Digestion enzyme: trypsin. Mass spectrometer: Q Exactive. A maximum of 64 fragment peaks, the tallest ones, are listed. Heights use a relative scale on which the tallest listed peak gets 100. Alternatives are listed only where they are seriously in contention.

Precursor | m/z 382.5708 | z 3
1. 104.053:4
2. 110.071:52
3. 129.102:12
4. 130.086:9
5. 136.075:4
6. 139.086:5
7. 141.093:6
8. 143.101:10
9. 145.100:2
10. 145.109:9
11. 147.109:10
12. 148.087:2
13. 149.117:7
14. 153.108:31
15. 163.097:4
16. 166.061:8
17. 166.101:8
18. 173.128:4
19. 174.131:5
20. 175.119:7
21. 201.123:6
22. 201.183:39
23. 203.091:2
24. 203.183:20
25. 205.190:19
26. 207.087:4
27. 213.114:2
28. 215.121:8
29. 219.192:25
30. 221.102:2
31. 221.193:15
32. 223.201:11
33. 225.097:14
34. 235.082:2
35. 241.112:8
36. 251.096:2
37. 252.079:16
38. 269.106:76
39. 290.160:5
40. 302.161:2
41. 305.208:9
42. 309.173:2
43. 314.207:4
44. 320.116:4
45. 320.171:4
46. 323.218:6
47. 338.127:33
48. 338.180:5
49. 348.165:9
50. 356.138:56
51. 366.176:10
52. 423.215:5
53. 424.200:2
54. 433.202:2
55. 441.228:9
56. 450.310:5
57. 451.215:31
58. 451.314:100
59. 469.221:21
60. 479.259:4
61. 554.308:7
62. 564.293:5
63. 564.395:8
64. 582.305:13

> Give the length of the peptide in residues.
Length: 7 residues.

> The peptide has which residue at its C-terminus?
Lysine, i.e. K.

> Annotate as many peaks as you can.
y1+ +K(itraq8) (451.314); y2+ +I (564.395); b2+ +MH (269.106); b3+ +S (356.138); b4+ +L (469.221); b5+ +L (582.305); b2-H2O+ (251.096); b3-H2O+ (338.127); b4-H2O+ (451.215); b5-H2O+ (564.293); a2+ (241.112); a4+ (441.228); a5+ (554.308); internal-SL-CO (173.128); internal-SL (201.123); internal-HS-H2O (207.087); internal-HS (225.097); internal-SLL (314.207); internal-HSL-H2O (320.171); internal-HSL (338.180); immonium M (104.053); immonium H (110.071)

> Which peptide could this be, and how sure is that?
MHSLLIK(itraq8) (prob. 98%)

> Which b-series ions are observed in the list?
b2, b3, b4 and b5.